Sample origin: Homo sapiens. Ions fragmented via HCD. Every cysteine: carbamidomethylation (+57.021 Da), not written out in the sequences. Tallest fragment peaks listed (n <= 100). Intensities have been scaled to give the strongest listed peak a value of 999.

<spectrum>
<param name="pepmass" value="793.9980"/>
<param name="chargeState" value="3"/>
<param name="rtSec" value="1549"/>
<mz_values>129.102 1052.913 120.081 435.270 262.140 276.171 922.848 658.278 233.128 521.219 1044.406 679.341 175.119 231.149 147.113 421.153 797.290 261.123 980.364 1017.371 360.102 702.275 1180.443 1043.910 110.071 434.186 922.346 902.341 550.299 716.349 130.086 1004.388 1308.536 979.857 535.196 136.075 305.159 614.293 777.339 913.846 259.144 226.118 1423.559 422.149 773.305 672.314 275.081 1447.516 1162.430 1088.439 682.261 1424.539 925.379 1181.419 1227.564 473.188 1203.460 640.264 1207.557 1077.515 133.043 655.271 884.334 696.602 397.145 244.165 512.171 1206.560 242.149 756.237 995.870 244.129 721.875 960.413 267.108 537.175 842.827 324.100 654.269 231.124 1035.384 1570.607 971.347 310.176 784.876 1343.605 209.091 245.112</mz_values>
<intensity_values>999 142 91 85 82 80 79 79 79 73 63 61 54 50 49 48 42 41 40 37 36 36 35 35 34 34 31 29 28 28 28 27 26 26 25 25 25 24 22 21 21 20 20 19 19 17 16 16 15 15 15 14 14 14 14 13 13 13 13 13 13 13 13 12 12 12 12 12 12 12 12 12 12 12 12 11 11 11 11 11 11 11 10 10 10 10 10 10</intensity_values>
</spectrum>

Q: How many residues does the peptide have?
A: 19 residues.

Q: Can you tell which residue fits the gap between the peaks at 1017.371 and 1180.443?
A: A difference of 163.072 is observed; it matches tyrosine (Y), residue mass 163.063.

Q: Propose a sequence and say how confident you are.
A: FKPYCNFDKYDEDHSGDDK
Estimated probability: 99%

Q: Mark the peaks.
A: y1 (147.113), y2 (262.140), y4 (434.186), y5 (521.219), y6 (658.278), y7 (773.305), y8 (902.341), y9 (1017.371), y10 (1180.443), y11 (1308.536), y12 (1423.559), y13 (1570.607), y14^2 (842.827), y15^2 (922.848), y16^2 (1004.388), y17^2 (1052.913), y17^3 (702.275), b2 (276.171), y1-18 (129.102), y1-17 (130.086), y2-18 (244.129), y2-17 (245.112), y6-18 (640.264), y8-18 (884.334), y10-18 (1162.430), y15-18^2 (913.846), y16-17^2 (995.870), y17-18^2 (1043.910), y17-17^2 (1044.406), b2-17 (259.144), DED internal (360.102), DHSG internal (397.145), PYC internal (421.153), CNF internal (422.149), PYCN internal (535.196), CNFD internal (537.175), PYCNF internal (682.261), PYCNFD internal (797.290), H immonium (110.071), F immonium (120.081), C(cam) immonium (133.043), Y immonium (136.075)